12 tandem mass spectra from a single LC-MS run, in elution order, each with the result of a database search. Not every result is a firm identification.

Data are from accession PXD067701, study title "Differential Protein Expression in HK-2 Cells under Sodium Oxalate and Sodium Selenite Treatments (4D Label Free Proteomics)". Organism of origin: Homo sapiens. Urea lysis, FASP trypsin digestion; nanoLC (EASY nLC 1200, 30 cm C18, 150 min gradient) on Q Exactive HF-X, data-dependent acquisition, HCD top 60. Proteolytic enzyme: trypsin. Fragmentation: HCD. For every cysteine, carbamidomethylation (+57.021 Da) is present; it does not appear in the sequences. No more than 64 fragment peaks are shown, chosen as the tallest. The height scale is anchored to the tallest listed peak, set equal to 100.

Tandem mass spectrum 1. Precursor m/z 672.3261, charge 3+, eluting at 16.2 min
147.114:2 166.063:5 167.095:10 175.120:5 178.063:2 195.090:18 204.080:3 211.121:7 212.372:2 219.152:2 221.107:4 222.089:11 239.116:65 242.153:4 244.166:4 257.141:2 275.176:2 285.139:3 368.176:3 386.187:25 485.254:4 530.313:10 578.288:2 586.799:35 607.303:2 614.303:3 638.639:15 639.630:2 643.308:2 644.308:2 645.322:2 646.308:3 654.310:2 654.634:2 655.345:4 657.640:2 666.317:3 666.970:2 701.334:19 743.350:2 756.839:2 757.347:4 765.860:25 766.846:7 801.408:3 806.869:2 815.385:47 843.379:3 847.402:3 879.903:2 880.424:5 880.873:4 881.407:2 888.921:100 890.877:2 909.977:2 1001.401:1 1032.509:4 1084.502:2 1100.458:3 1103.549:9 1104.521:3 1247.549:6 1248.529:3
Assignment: THFVEGGDAGNREDQINR - 99%
Modifications: none | Calculated monoisotopic mass: 2013.9253 Da | Residues whose order the peaks leave open: A9-E13, Q15-N17
Peak labels: 888.921 is y16++ | 239.116 is b2 | 815.385 is y15++ | 586.799 is y10++ | 386.187 is b3 | 765.860 is y14++ | 701.334 is y13++ | 638.639 is y17+++ | 530.313 is y4 | 211.121 is a2 | 880.424 is y16-NH3++ | 175.120 is y1 | 242.153 is internal-QI | 757.347 is y6-NH3 | 485.254 is b4 | 221.107 is b2-H2O | 843.379 is b8 | 368.176 is b3-H2O | 614.303 is b5 | 285.139 is internal-HF | 666.317 is p-H2O+++ | 756.839 is y14-H2O++ | 644.308 is y11++ | 645.322 is y5 | 257.141 is y4-NH3++ | 806.869 is y15-NH3++ | 879.903 is y16-H2O++ | 578.288 is y10-NH3++ | 1084.502 is y9-NH3

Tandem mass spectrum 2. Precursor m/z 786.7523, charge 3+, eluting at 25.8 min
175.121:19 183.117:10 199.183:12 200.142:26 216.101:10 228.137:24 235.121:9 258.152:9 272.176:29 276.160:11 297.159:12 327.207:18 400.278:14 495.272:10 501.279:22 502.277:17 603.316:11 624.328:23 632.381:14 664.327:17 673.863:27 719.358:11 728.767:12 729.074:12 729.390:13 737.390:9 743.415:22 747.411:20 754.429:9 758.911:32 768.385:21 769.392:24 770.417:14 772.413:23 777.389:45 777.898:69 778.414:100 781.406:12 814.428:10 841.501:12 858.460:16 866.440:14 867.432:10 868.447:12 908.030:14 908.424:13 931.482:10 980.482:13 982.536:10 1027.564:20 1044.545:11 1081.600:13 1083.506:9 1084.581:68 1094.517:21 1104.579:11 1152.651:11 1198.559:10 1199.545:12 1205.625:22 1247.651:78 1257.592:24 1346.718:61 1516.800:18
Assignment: MPSGK[Carbamyl]VAQPTITDNKDGTVTVR - 30%; else [Carbamyl]-MPSGKVAQPTITDNKDGTVTVR - 5%; else anything else - 65%
Peak labels for the first candidate: 758.911 is y14++ | 1205.625 is y11 | 747.411 is y7 | 175.121 is y1 | 858.460 is y16++ | 632.381 is y6 | 603.316 is y11++ | 1104.579 is y10 | 814.428 is y15-NH3++

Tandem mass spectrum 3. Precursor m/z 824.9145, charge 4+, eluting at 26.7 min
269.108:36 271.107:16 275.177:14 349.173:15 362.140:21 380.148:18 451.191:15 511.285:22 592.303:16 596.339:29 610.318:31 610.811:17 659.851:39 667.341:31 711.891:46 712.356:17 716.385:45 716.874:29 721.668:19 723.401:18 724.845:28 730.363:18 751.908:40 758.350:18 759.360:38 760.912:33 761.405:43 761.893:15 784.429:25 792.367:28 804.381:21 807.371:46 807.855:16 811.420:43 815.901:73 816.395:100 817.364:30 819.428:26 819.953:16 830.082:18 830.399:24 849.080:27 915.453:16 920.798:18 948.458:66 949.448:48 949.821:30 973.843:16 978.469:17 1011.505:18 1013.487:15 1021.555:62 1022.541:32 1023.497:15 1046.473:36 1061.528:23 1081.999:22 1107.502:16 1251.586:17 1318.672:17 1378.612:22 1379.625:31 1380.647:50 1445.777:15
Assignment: DTYASTIGHYDINAHACVTGKPISQGGIHGR - 90%
Modifications: only the fixed ones | Calculated monoisotopic mass: 3295.5793 Da | Residues whose order the peaks leave open: D1-Y3, S5-I7, H9-A14, A16-K21, P22-I23, S24-G26, G27-R31
Peak labels: 1021.555 is y10 | 811.420 is y8 | 759.360 is b21+++ | 1379.625 is b26++ | 849.080 is y24+++ | 819.428 is y16++ | 511.285 is y10++ | 362.140 is b3-H2O | 380.148 is b3 | 830.082 is y23+++ | 592.303 is y17+++ | 451.191 is b4

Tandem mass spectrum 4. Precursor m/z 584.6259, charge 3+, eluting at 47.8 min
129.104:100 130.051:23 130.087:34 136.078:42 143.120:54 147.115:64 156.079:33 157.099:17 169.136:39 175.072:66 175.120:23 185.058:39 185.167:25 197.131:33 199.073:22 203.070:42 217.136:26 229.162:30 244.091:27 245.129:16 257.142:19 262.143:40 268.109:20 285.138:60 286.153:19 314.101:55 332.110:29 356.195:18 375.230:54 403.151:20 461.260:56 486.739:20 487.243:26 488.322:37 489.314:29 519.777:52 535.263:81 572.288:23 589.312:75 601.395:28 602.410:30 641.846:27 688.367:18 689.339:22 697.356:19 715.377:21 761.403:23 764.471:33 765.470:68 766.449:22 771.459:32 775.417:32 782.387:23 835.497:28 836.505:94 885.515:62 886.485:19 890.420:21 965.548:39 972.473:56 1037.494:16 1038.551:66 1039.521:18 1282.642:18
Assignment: GVQAMVEFDSVQSAQR - 98%
Modifications: none | Calculated monoisotopic mass: 1750.8308 Da | Residues whose order the peaks leave open: G1-V2, Q3-A4, V6-E7, Q12-Q15
Peak labels: 129.104 is a2 | 589.312 is y5 | 775.417 is y7 | 487.243 is b5 | 175.120 is y1 | 572.288 is y5-NH3 | 890.420 is y8 | 286.153 is y2-NH3 | 688.367 is y6 | 356.195 is b4 | 157.099 is b2 | 1037.494 is y9

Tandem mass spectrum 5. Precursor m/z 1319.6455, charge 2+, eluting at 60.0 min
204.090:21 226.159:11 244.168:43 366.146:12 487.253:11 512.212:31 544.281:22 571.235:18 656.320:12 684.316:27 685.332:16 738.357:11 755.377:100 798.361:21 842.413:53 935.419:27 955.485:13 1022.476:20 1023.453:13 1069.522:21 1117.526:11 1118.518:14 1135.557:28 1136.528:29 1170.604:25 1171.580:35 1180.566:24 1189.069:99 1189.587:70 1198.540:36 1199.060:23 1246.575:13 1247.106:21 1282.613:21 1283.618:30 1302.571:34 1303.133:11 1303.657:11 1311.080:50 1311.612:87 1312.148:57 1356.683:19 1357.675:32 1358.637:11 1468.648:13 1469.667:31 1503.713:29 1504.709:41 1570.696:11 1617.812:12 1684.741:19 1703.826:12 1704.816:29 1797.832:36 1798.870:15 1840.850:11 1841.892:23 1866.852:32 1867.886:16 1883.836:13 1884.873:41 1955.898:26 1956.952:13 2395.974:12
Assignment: FN[Deamidated]GGGHINHSIFWTNLSPNGGGEPK - 85%; else anything else - 15%
Modifications: deamidation on N2 | Calculated monoisotopic mass: 2637.2360 Da | Residues whose order the peaks leave open: F1-H6, S10-I11, P18-N19, G21-E23
Peak labels: 755.377 is y8 | 1189.069 is b23-H2O++ | 842.413 is y9 | 244.168 is y2 | 1504.709 is y14 isotope | 1866.852 is b17-NH3 | 1357.675 is y13 isotope | 512.212 is internal-PNGGGE | 1283.618 is b12 isotope | 1503.713 is y14 | 1135.557 is b11 | 935.419 is b9 | 684.316 is b7 | 1170.604 is y12 | 544.281 is y6 | 1069.522 is y11 | 1282.613 is b12 | 798.361 is b8 | 1356.683 is y13 | 571.235 is b6 | 1118.518 is b11-NH3 | 1246.575 is b24++ | 955.485 is y10 | 1468.648 is b13 | 656.320 is a7 | 1703.826 is y16 | 1117.526 is b11-H2O | 738.357 is y8-NH3 | 487.253 is y5 | 226.159 is y2-H2O

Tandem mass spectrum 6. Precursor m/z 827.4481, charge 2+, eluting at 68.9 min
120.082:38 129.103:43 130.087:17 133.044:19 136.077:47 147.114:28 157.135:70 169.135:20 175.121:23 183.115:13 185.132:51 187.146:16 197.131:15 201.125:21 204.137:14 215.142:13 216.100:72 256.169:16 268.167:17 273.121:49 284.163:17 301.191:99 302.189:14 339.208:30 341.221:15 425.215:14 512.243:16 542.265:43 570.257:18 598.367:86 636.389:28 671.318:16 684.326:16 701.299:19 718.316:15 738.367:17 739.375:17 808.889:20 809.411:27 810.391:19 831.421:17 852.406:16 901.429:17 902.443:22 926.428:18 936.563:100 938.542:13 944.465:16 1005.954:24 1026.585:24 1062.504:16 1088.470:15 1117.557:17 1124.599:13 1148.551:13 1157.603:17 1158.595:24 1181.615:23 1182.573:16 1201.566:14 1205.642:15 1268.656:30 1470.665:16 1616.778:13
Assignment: NTGLSGGMPGALPSLPGK - 99%
Modifications: none | Calculated monoisotopic mass: 1652.8556 Da | Residues whose order the peaks leave open: N1-T2, G7-M8, P9-L12, P13-L15
Peak labels: 936.563 is y10 | 301.191 is y3 | 598.367 is y6 | 216.100 is b2 | 273.121 is b3 | 129.103 is y1-H2O | 1268.656 is y14 | 339.208 is internal-PGAL | 147.114 is y1 | 1181.615 is y13 | 701.299 is b8-NH3 | 570.257 is b7-NH3 | 926.428 is b11-NH3 | 284.163 is y3-NH3 | 130.087 is y1-NH3 | 268.167 is internal-LPG | 512.243 is b6-H2O | 718.316 is b8 | 204.137 is y2 | 1124.599 is y12

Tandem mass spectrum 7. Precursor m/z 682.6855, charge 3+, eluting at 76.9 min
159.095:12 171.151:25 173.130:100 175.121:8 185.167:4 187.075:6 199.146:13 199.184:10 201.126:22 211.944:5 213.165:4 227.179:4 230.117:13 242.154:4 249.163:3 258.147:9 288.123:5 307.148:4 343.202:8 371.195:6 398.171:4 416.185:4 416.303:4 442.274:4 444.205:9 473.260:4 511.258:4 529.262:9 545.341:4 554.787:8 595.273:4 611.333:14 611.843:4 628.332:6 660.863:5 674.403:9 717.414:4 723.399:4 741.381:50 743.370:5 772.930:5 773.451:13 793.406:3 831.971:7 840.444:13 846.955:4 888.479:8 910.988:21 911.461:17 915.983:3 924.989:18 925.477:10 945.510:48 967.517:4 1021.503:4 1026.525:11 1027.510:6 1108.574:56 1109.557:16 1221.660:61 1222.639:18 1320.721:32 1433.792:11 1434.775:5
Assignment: VVFDTGSSNLWVPSIHCK - 90%
Modifications: only the fixed ones | Calculated monoisotopic mass: 2045.0040 Da | Residues whose order the peaks leave open: F3-D4, T5-L10, P13-I15, C17-K18
Peak labels: 741.381 is y6 | 171.151 is a2 | 199.146 is b2 | 840.444 is y7 | 159.095 is W immonium | 1026.525 is y8 | 444.205 is y3 | 371.195 is y6++ | 307.148 is y2 | 793.406 is y14++

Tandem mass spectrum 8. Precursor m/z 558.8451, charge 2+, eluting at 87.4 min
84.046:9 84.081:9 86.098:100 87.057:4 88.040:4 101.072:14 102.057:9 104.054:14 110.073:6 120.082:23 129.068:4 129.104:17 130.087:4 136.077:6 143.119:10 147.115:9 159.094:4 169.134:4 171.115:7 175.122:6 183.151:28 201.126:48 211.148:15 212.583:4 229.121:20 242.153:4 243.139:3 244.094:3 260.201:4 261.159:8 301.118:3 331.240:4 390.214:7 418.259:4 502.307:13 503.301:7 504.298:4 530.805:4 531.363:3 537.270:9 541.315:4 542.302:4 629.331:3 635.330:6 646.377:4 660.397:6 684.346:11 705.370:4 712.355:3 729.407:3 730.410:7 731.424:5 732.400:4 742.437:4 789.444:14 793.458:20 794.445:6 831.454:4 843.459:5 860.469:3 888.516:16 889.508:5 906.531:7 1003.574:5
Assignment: IPIFTDVALK - 95%
Modifications: none | Calculated monoisotopic mass: 1115.6590 Da | Residues whose order the peaks leave open: F4-V7
Peak labels: 86.098 is L/I immonium | 183.151 is a2 | 120.082 is F immonium | 793.458 is y7 | 129.104 is y1-H2O | 211.148 is b2 | 502.307 is y9++ | 147.115 is y1 | 84.081 is K-NH3 immonium | 889.508 is y8-NH3 | 331.240 is y3 | 130.087 is y1-NH3 | 260.201 is y2 | 88.040 is D immonium

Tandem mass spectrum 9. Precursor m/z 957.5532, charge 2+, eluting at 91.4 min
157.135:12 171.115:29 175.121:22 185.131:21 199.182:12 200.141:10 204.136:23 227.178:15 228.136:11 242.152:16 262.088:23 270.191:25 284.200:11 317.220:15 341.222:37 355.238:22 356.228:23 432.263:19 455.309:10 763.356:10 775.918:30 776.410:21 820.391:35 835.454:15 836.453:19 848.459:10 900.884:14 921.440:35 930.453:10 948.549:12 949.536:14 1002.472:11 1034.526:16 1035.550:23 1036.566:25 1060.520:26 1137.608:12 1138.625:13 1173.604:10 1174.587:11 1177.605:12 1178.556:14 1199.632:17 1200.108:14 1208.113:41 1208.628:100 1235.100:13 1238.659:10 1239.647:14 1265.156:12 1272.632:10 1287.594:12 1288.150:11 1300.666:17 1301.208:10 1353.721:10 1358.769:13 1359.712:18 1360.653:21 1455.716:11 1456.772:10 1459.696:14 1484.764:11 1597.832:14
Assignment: LAVDYENVRPDIVLLGK - 55%; else anything else - 45%
Peak labels: 204.136 is y2 | 185.131 is b2 | 317.220 is y3 | 948.549 is p-H2O++ | 157.135 is a2 | 1484.764 is b13 | 284.200 is b3 | 1272.632 is b11

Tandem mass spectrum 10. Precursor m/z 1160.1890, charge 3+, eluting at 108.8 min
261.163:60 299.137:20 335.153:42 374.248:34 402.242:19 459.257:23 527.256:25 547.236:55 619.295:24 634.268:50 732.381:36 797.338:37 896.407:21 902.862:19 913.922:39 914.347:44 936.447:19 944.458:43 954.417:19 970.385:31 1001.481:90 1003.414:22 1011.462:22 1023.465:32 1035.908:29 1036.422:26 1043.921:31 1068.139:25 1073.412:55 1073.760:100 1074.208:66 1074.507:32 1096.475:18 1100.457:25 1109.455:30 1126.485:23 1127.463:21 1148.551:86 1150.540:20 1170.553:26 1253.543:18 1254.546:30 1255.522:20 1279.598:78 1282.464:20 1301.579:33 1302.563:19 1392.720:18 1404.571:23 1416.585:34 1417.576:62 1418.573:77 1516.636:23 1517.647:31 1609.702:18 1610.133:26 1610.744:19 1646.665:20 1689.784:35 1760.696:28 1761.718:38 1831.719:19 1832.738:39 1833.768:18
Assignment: LFPNSLDQTDMHGDSEYNIMFGPDICGPGTK and a sodium ion in place of a proton (+21.982 Da), position not fixed by the fragments - 40%; else anything else - 60%
Peak labels: 1001.481 is y10 | 1148.551 is y11 | 1279.598 is y12 | 261.163 is b2 | 944.458 is y9 | 732.381 is y7 | 1043.921 is b18++ | 1100.457 is b19++ | 619.295 is y6 | 459.257 is y5 | 1003.414 is y18-NH3++ | 299.137 is internal-PNS | 402.242 is y4 | 954.417 is y17++ | 1609.702 is y29++

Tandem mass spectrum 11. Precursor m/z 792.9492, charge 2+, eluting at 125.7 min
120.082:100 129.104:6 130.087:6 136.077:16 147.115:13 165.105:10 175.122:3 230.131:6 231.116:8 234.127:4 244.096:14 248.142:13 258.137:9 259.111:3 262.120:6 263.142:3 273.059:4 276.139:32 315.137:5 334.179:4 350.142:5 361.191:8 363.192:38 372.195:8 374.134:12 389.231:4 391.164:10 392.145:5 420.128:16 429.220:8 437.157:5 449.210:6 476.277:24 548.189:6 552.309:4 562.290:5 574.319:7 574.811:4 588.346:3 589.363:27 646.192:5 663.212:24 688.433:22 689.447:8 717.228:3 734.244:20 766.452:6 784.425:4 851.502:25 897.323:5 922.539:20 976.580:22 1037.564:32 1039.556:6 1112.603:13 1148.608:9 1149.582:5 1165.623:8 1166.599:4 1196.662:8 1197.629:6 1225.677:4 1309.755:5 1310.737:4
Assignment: QFIGYPITLYLEK - 40%; else QFLGYPITLYLEK - 40%; else anything else - 20%
Peak labels for the first candidate: 120.082 is F immonium | 276.139 is b2 | 976.580 is y8 | 136.077 is Y immonium | 147.115 is y1 | 248.142 is a2 | 1196.662 is y10 | 429.220 is b4-NH3 | 372.195 is b3-NH3 | 129.104 is y1-H2O | 766.452 is y6 | 130.087 is y1-NH3 | 1309.755 is y11 | 784.425 is p-NH3++ | 552.309 is y4 | 334.179 is internal-IGY | 588.346 is internal-PITLY | 259.111 is b2-NH3

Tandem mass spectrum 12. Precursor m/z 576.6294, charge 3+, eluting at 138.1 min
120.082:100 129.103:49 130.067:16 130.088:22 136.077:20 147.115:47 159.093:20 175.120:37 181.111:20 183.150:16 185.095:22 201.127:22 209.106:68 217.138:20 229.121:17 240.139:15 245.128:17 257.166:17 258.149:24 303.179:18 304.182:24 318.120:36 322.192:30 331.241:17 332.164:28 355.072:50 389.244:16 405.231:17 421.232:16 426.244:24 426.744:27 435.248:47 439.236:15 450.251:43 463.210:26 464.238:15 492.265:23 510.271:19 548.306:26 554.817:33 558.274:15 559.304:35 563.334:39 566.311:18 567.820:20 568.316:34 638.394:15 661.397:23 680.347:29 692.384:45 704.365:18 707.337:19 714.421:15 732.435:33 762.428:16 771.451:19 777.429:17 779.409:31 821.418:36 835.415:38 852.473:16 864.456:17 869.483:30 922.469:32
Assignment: SPFMPFVTEELFQR - 99%
Modifications: none | Calculated monoisotopic mass: 1726.8389 Da | Residues whose order the peaks leave open: S1-P2, P5-F6
Peak labels: 120.082 is F immonium | 692.384 is y5 | 450.251 is y3 | 563.334 is y4 | 175.120 is y1 | 821.418 is y6 | 922.469 is y7 | 332.164 is b3 | 463.210 is b4 | 185.095 is b2 | 707.337 is b6 | 303.179 is y2